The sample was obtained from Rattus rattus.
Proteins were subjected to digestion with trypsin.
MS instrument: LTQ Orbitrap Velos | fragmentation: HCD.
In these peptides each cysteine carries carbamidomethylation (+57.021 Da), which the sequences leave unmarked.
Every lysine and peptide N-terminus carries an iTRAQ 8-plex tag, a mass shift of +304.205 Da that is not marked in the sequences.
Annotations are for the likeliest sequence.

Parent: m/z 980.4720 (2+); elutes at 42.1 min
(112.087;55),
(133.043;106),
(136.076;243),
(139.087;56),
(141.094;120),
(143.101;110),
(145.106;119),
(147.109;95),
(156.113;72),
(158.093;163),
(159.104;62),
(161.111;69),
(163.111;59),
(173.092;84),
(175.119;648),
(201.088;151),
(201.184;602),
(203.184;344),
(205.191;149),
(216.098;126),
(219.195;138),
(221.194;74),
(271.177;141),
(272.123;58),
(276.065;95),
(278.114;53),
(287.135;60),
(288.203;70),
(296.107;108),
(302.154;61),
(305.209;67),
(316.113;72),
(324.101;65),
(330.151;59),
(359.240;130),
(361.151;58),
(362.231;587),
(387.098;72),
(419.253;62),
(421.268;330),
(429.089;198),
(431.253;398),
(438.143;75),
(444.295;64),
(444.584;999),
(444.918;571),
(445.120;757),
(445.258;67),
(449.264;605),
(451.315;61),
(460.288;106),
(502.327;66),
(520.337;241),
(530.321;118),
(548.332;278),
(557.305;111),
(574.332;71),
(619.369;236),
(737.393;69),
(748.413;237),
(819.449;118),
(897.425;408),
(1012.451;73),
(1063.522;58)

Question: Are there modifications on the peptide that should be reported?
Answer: No modification to report.

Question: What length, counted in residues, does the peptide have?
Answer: Its length is 15 residues.

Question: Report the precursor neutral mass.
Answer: Applying (m/z − 1.00728) × 2 yields 1958.929 Da.

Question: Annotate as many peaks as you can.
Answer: imm R-NH3 112.087 | imm C(cam) 133.043 | imm Y 136.076 | y1-NH3 158.093 | int(TA) 173.092 | y1 175.119 | int(AE) 201.088 | int(NT) 216.098 | y2-NH3 271.177 | int(AEA) 272.123 | int(DC) 276.065 | int(YN) 278.114 | int(NTA) 287.135 | y2 288.203 | int(CY-CO) 296.107 | whole tag 305.209 | int(AED) 316.113 | int(CY) 324.101 | y3 359.240 | b1 362.231 | a2 421.268 | b2-H2O 431.253 | int(CYN) 438.143 | b2 449.264 | y4 460.288 | a3 520.337 | b3-H2O 530.321 | b3 548.332 | y5-NH3 557.305 | y5 574.332 | b4 619.369 | y6 737.393 | b5 748.413 | b6 819.449 | y7 897.425 | y8 1012.451 | b8 1063.522

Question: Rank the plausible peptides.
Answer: GSVAEAEDCYNTALR
Assignment confidence: 0.99

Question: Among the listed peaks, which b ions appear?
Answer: b1, b2, b3, b4, b5, b6 and b8.